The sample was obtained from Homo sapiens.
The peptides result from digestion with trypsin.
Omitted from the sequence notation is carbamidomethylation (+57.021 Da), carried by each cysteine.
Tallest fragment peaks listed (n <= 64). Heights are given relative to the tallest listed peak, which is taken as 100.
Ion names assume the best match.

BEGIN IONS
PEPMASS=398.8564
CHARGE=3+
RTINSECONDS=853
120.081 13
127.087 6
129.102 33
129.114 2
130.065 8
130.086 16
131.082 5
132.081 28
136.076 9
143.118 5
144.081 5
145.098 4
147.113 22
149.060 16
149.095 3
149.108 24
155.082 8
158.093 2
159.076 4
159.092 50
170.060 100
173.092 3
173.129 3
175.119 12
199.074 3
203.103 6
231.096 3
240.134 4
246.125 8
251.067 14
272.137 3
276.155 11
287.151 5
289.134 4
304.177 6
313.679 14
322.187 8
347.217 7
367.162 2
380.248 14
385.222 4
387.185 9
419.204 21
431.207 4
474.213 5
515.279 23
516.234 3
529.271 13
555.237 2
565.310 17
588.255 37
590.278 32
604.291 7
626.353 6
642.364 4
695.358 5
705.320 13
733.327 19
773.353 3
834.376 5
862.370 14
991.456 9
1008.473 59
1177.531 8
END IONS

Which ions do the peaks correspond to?
147.113 = y1 | 276.155 = y2 | 203.103 = y3++ | 590.278 = y5 | 431.207 = y7++ | 1008.473 = y8 | 129.102 = y1-H2O | 130.086 = y1-NH3 | 387.185 = y3-H2O | 516.234 = y4-NH3 | 991.456 = y8-NH3 | 588.255 = b4-NH3 | 419.204 = internal FRN[+0.9840] | 120.081 = imm(F) | 129.114 = imm(R) | 159.092 = imm(W)

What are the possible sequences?
WFRN[+0.9840]GQEEK [0.90]

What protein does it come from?
HLA class II histocompatibility antigen, DR beta 3 chain (HLA-DRB3, P79483), residues 160 to 168; the same sequence is also encoded elsewhere (other genes: 1).

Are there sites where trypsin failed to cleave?
Missed sites: 1, after R3.

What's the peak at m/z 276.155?
m/z 276.155 is due to y2, that is, the last 2 residues (EK), charge 1+.